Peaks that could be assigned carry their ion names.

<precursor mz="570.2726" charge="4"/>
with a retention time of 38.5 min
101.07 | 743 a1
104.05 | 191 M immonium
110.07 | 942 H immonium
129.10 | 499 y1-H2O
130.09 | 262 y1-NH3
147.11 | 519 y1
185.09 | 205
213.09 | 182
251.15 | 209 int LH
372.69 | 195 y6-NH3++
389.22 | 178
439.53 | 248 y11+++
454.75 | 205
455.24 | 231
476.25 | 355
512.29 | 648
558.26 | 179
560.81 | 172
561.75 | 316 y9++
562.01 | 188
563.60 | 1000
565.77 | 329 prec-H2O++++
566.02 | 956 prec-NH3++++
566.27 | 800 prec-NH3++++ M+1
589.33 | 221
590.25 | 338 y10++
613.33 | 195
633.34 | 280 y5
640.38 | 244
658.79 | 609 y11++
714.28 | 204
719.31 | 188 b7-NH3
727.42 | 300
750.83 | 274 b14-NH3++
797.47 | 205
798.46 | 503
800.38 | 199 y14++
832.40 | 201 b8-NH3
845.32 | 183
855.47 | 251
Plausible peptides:
  QEGHNLGLLHGDMDQSERNK	0.90
Monoisotopic mass: 2277.0556 Da; Mass error: +2.5 ppm; Matched intensity: 59%; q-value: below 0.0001; Protein match: ATP-dependent RNA helicase DDX42 (Ddx42, Q810A7); Precursor neutral mass: 2277.061 Da

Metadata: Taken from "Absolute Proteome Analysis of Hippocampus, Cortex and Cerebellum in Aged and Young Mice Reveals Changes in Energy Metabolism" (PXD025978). This one is from Mus musculus. The protease used was trypsin. Data were collected with HCD fragmentation on Q Exactive HF.